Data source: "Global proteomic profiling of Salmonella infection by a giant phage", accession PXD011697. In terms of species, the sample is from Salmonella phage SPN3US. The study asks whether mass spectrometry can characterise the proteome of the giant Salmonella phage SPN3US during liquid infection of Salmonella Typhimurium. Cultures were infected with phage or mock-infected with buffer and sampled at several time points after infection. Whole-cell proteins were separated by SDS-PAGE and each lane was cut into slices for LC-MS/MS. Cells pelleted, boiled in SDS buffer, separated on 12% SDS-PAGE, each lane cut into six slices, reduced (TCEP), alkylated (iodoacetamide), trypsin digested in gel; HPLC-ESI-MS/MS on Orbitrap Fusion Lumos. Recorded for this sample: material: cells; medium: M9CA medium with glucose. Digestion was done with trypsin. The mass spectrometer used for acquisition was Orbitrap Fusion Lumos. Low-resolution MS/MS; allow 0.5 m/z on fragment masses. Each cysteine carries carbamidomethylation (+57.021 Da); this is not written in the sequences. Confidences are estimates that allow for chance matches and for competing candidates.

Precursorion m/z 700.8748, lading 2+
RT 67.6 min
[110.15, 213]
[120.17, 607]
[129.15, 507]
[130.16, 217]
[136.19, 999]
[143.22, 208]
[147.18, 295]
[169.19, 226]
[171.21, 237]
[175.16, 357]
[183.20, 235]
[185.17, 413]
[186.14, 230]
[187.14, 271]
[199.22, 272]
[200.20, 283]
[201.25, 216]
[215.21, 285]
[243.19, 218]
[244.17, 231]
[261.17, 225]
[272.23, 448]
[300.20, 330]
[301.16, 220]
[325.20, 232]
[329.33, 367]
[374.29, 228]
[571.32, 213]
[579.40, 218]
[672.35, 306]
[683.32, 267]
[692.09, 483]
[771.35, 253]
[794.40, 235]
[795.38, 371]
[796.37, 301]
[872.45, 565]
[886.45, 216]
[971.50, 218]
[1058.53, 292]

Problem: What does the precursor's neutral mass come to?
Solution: Neutral mass = 2 × (m/z − 1.00728) = 1399.735 Da.

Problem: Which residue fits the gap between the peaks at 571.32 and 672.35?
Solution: Spacing 101.03 -> threonine (T), residue mass 101.05.

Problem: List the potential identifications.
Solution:
1) SPSASVTVTLEPGR, 0.99

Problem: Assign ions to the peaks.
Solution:
* 175.16 = y1
* 185.17 = b2
* 215.21 = y2-NH3
* 244.17 = a3
* 272.23 = b3
* 325.20 = b4-H2O
* 329.33 = y3
* 571.32 = y5
* 672.35 = y6
* 692.09 = p-H2O++
* 771.35 = y7
* 872.45 = y8
* 971.50 = y9
* 1058.53 = y10